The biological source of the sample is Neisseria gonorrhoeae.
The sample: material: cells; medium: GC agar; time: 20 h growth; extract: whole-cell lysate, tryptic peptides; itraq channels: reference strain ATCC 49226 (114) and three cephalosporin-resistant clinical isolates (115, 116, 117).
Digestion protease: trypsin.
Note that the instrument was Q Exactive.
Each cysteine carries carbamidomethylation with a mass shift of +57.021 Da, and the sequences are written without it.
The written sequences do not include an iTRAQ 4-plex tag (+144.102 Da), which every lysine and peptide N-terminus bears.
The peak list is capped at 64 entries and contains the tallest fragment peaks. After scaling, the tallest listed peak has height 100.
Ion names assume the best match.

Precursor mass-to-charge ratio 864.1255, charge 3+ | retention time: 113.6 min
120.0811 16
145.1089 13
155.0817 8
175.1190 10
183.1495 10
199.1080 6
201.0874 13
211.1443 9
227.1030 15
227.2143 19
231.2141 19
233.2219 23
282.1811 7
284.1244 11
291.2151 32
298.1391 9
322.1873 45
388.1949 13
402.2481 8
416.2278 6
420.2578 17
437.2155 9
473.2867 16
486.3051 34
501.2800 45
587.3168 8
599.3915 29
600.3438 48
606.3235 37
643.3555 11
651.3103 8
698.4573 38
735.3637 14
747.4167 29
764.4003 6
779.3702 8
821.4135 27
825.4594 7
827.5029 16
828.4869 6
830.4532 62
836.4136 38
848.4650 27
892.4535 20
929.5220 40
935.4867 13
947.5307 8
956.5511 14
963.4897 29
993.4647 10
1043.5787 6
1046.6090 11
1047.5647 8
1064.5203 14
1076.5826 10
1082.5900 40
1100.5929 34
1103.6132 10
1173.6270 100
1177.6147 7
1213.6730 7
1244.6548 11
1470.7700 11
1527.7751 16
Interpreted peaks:
y1 +K	291.2151
y2 +E	420.2578
y4 +GE	606.3235
y5 +E	735.3637
y6 +T	836.4136
y7 +V	935.4867
y8 +E	1064.5203
y9 +I	1177.6147
b3 +LID	486.3051
b4 +L	599.3915
b5 +V	698.4573
b6 +E	827.5029
b7 +E	956.5511
b8 +S	1043.5787
b9 +G	1100.5929
b10 +I	1213.6730
y2-H2O	402.2481
b9-H2O	1082.5900
cleaved tag	145.1089
Interpretation: LIDLVEESGIAEIEVTEGEEK (prob. 0.99)
Error: +1.2 ppm
Explained intensity: 33%